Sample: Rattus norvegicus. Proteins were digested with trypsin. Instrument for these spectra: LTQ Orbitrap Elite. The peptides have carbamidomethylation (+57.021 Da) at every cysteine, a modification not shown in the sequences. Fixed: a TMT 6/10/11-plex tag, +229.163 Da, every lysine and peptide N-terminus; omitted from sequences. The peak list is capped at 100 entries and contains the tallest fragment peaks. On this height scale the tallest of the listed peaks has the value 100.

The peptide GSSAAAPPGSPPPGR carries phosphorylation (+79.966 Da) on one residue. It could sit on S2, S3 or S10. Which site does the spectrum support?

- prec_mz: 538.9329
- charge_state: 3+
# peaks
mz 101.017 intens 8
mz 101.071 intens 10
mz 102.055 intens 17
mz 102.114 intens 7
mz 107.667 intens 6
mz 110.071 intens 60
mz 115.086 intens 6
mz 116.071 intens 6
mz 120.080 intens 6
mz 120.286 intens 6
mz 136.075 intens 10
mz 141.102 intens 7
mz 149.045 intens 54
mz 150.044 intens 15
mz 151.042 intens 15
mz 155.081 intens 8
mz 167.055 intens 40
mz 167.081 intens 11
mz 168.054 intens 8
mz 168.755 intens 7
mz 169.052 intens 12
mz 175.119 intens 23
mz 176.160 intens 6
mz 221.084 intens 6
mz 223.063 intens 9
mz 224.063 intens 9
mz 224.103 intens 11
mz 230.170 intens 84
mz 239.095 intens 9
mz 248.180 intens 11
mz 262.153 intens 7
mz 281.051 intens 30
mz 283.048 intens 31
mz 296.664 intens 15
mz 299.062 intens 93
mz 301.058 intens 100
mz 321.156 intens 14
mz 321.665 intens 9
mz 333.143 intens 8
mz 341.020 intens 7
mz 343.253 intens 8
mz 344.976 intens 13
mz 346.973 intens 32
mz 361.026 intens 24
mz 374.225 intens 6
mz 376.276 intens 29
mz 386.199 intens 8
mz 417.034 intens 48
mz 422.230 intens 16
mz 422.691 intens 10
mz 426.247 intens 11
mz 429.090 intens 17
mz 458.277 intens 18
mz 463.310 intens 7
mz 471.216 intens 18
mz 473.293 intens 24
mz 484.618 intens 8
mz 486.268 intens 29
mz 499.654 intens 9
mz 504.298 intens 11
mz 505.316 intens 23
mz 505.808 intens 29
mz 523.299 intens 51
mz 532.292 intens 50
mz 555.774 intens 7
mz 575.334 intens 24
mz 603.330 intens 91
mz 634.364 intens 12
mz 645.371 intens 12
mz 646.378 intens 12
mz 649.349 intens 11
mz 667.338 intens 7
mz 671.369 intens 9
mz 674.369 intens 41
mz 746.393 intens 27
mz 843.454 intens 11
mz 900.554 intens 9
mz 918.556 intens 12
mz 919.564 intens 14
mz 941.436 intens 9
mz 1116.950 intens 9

For b4 at 532.292, b5 at 603.330 and b6 at 674.369, S10 gives a match and placement on S3 gives none. Looking at b4 at 532.292, b5 at 603.330 and b6 at 674.369, the match is with S10, not with S2. The site is S10, that is, GSSAAAPPGS[Phospho]PPPGR.

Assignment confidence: secure, 99%
Assignments: y1 = 175.119, tag ion = 230.170, y5++ = 262.153, y6-H3PO4++ = 296.664, b2 = 374.225, y9-H3PO4++ = 422.230, y8++ = 422.691, y4 = 426.247, y9++ = 471.216, a4 = 504.298, y5 = 523.299, b4 = 532.292, a5 = 575.334, b5 = 603.330, y7-H3PO4 = 649.349, b6 = 674.369, y8-H3PO4 = 746.393, y9-H3PO4 = 843.454, y9 = 941.436